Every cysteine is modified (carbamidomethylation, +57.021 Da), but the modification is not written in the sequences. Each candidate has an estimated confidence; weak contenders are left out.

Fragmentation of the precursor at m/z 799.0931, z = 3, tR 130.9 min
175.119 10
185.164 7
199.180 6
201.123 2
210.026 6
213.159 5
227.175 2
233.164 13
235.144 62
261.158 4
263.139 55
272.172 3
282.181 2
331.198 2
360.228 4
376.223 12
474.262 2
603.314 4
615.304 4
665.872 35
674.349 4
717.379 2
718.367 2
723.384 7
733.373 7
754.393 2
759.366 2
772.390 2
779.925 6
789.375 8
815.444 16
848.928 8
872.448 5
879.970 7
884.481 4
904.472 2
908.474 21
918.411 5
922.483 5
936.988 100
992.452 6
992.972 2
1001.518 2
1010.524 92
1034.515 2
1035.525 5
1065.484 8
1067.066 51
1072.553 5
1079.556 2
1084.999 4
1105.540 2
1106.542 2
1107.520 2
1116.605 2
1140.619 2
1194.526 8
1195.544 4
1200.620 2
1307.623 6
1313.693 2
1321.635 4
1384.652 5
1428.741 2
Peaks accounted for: y1 175.12, internal VI-CO 185.16, internal SL 201.12, internal VI 213.16, internal IF-CO 233.16, a2 235.14, internal IF 261.16, b2 263.14, internal VIF 360.23, b3 376.22, y10(2+) 665.87, y11(2+) 723.38, y5 733.37, y12(2+) 779.93, y13(2+) 815.44, y6-NH3 872.45, y14(2+) 879.97, y15(2+) 908.47, y16(2+) 936.99, y17-H2O(2+) 1001.52, y17(2+) 1010.52, y18(2+) 1067.07, y19(2+) 1116.61, y9-NH3 1200.62, y11-NH3 1428.74
Putative IDs:
  YVIFGGEALDLQSLRPWFQR (confident)
Modifications: none
Monoisotopic mass: 2394.2485 Da
Matched intensity: 78%
Bond coverage: 12 of 19
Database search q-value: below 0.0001
Protein match: Pyoverdine synthetase D (pvdD, Q9I182)
Taxon: Pseudomonas aeruginosa
Measured neutral mass: 2394.257 Da

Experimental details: Sample: Pseudomonas aeruginosa PAO1. Conditions of this sample: strain: PAO1; material: cell lysate; medium: iron-starvation medium. Digest: trypsin. These spectra were measured on Q Exactive.